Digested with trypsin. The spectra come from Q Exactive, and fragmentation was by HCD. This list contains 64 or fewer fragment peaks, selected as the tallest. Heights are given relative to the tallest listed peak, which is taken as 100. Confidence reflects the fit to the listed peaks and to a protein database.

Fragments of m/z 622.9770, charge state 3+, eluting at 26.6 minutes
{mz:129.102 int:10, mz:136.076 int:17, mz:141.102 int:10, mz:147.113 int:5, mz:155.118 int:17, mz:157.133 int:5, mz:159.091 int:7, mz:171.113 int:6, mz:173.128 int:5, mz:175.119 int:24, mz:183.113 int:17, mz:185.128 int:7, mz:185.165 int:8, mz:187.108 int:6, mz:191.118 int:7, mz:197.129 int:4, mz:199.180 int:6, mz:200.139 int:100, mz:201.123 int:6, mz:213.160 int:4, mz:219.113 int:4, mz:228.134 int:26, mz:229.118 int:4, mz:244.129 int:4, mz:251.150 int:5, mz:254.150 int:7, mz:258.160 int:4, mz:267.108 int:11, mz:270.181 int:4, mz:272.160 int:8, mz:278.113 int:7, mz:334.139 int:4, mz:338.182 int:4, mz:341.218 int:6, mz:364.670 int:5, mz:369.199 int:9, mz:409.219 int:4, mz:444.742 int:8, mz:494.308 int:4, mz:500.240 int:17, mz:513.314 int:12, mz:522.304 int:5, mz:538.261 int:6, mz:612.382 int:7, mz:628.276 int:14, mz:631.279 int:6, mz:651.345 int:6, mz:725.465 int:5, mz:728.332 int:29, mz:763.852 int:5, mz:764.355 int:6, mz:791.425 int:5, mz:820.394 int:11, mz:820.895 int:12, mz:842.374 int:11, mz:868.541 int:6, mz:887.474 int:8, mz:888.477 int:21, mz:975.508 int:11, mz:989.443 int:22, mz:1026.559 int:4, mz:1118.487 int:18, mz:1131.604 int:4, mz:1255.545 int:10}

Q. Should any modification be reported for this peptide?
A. No, nothing to report.

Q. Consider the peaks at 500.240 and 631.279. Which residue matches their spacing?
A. gap=131.039; residue=methionine (M); residue mass=131.040

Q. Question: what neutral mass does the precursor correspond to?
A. First m/z − 1.00728, then × 3: 1865.909 Da.

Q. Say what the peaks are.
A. int. IA-CO at 157.13; int. SL-CO at 173.13; y1 at 175.12; int. SL-H2O at 183.11; int. IA at 185.13; a2 at 200.14; int. SL at 201.12; b2 at 228.13; int. LH at 251.15; int. IAS-H2O at 254.15; int. HE at 267.11; int. IAS at 272.16; int. SLH at 338.18; b3 at 341.22; y6++ at 364.67; y3 at 369.20; int. ASLH at 409.22; y4 at 500.24; y10++ at 628.28; y5 at 631.28; y6 at 728.33; y13++ at 763.85; y13++ isotope at 764.36; y14++ at 820.39; y14++ isotope at 820.90; y7 at 842.37; y8 at 989.44; y9 at 1118.49; y10 at 1255.55

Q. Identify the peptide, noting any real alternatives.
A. NIIASLHEFNPMMGHR
ID confidence: 0.99
Likely interfering peptide: FADADLVGAPIR [z=2] - b2 at 219.11; b3 at 334.14; y5 at 513.31; y6 at 612.38; y7 at 725.47; y10 at 1026.56